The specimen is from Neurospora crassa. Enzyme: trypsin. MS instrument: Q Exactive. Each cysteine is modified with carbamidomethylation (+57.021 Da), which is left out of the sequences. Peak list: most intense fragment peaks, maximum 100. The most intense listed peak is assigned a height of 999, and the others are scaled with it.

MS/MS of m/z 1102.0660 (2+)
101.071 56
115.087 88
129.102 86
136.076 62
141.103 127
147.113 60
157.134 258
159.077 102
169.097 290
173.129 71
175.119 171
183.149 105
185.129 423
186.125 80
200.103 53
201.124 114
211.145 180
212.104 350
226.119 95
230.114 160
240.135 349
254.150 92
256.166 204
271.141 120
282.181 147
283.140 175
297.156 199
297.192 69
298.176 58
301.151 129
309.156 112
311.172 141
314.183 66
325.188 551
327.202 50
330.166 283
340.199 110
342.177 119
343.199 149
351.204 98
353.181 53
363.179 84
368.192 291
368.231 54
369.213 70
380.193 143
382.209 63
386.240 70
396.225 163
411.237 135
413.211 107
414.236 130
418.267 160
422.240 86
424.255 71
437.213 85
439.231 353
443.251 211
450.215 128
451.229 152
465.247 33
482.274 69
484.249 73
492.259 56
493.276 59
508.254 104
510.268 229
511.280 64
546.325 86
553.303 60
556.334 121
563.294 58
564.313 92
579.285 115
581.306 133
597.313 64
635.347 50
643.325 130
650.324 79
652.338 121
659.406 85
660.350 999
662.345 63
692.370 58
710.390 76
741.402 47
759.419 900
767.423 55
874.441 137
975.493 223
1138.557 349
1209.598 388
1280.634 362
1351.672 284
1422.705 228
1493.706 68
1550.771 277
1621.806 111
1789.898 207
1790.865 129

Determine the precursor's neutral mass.
Applying (m/z − 1.00728) × 2 yields 2202.117 Da.

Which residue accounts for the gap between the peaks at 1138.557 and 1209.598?
The residue mass of alanine (A) is 71.037, which matches the gap of 71.041.

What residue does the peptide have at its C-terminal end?
Arginine [R].

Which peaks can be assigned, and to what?
660.350 is y6+, 759.419 is y7+, 325.188 is b4-H2O+, 185.129 is b2+, 1209.598 is y11+, 1280.634 is y12+, 439.231 is internal PAAGAA, 212.104 is internal ASA-H2O, 1138.557 is y10+, 240.135 is internal APA, 368.192 is internal PAAGA, 169.097 is internal AP, 1351.672 is y13+, 1550.771 is y16+, 157.134 is a2+, 1422.705 is y14+, 975.493 is y9+, 1789.898 is y19+, 256.166 is b3+, 297.156 is internal PAAG, 211.145 is internal PI, 175.119 is y1+, 396.225 is b5-H2O+, 230.114 is internal ASA, 343.199 is b4+, 311.172 is internal APAA, 874.441 is y8+, 643.325 is y6-NH3+, 414.236 is b5+, 450.215 is y4+, 141.103 is internal AP-CO, 271.141 is internal AAGA, 201.124 is internal IS, 1621.806 is y17+, 183.149 is internal PI-CO, 159.077 is internal AS, 564.313 is b7-H2O+, 363.179 is y3+, 710.390 is b9+, 173.129 is internal IS-CO, 386.240 is a5+, 136.076 is Y immonium, 493.276 is b6-H2O+, 563.294 is y5+, 692.370 is b9-H2O+, 298.176 is internal PIS, 200.103 is internal AAG, 635.347 is b8-H2O+, 741.402 is y7-H2O+

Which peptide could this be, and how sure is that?
ALASAPAAGAAAAAYTDVPISGMR [firm]

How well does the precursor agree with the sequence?
Compared with the calculated m/z (1102.0624), the error amounts to +3.2 ppm.

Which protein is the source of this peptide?
Dihydrolipoyllysine-residue acetyltransferase component of pyruvate dehydrogenase complex, mitochondrial (mrp-3, P20285), residues 213 to 236.